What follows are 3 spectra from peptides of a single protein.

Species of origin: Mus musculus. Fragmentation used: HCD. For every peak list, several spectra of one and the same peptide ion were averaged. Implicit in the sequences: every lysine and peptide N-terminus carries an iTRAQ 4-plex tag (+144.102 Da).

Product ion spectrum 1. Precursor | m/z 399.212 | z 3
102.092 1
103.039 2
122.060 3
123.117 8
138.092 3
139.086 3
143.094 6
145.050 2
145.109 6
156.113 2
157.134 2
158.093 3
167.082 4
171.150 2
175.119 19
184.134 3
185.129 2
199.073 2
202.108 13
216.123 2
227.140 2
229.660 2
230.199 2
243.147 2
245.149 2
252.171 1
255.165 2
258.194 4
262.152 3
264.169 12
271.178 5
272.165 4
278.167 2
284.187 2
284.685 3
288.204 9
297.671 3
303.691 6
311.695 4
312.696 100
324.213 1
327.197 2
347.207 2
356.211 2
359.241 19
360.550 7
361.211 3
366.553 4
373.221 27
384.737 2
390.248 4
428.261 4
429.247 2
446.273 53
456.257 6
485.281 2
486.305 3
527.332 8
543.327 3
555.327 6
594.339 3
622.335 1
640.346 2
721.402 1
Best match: IDIS[+79.9663]PSALR 0.99
Ion assignments: 446.273 -> y4; 373.221 -> b2; 359.241 -> y3; 175.119 -> y1; 288.204 -> y2; 555.327 -> b4-H3PO4; 145.109 -> whole tag; 271.178 -> y2-NH3; 258.194 -> b1; 272.165 -> y5 2+; 428.261 -> y4-H2O; 366.553 -> precursor-H3PO4 3+; 158.093 -> y1-NH3; 486.305 -> b3; 543.327 -> y5; 230.199 -> a1; 429.247 -> y4-NH3

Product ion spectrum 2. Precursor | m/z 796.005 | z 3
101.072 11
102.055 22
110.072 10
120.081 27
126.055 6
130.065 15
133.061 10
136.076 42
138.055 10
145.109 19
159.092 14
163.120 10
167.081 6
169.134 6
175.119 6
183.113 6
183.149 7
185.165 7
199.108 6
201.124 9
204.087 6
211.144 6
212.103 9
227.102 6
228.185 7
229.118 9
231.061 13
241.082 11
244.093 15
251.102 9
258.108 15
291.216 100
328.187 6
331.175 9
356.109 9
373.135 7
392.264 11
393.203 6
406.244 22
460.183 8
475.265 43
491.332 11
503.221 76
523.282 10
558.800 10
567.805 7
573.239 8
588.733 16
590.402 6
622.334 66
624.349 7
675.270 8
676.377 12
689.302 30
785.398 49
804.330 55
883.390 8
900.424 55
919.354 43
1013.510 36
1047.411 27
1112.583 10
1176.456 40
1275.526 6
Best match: ADGDWDDQEVLDYFS[+79.9663]DK 0.99
Ion assignments: 291.216 -> y1; 503.221 -> b4; 622.334 -> y4-H3PO4; 804.330 -> b6; 900.424 -> y6-H3PO4; 785.398 -> y5-H3PO4; 919.354 -> b7; 475.265 -> y3-H3PO4; 136.076 -> imm. Y; 1176.456 -> b9; 1013.510 -> y7-H3PO4; 689.302 -> b5; 1047.411 -> b8; 120.081 -> imm. F; 102.055 -> imm. E; 406.244 -> y2; 145.109 -> whole tag; 244.093 -> internal DQ; 258.108 -> internal QE; 159.092 -> imm. W; 231.061 -> internal DD; 101.072 -> imm. Q; 1112.583 -> y8-H3PO4; 201.124 -> internal EV-CO; 331.175 -> b2; 229.118 -> internal EV; 573.239 -> y3; 883.390 -> y5; 373.135 -> internal DQE; 1275.526 -> b10; 328.187 -> internal VLD; 393.203 -> y5-H3PO4 2+

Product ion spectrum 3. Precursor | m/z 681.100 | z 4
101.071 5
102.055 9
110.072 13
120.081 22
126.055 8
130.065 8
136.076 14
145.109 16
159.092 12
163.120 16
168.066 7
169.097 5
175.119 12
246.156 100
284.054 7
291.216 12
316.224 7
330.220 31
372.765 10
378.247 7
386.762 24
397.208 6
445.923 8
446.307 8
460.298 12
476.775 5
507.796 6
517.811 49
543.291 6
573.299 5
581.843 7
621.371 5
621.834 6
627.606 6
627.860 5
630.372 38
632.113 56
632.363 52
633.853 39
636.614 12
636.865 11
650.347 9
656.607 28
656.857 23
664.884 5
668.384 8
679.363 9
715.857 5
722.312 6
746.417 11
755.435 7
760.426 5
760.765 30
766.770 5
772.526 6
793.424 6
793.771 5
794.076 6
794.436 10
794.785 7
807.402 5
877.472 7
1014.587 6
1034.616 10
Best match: LKELFDYS[+79.9663]PPLHKS[+79.9663]LDAR 0.98
Ion assignments: 246.156 -> y2; 517.811 -> b6 2+; 633.853 -> b8-H3PO4 2+; 630.372 -> y10-H3PO4 2+; 330.220 -> b3 2+; 656.607 -> precursor-H3PO4 4+; 386.762 -> b4 2+; 656.857 -> precursor-H3PO4 4+ isotope; 120.081 -> imm. F; 145.109 -> whole tag; 136.076 -> imm. Y; 110.072 -> imm. H; 175.119 -> y1; 460.298 -> b5 2+; 1034.616 -> b6; 102.055 -> imm. E; 679.363 -> y10 2+; 378.247 -> b4-NH3 2+; 581.843 -> y9-H3PO4 2+; 543.291 -> y5-H3PO4; 772.526 -> b4; 621.834 -> y9-H2O 2+; 573.299 -> y8-H2O 2+; 476.775 -> y7-H3PO4 2+

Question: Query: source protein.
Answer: Bcl-2-associated transcription factor 1 (Bclaf1, Q8K019).

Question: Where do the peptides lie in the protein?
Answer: ADGDWDDQEVLDYFSDK (369-385), LKELFDYSPPLHKSLDAR (503-520), IDISPSALR (653-661).

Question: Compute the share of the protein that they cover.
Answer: 5% coverage, from 44 of 919 residues.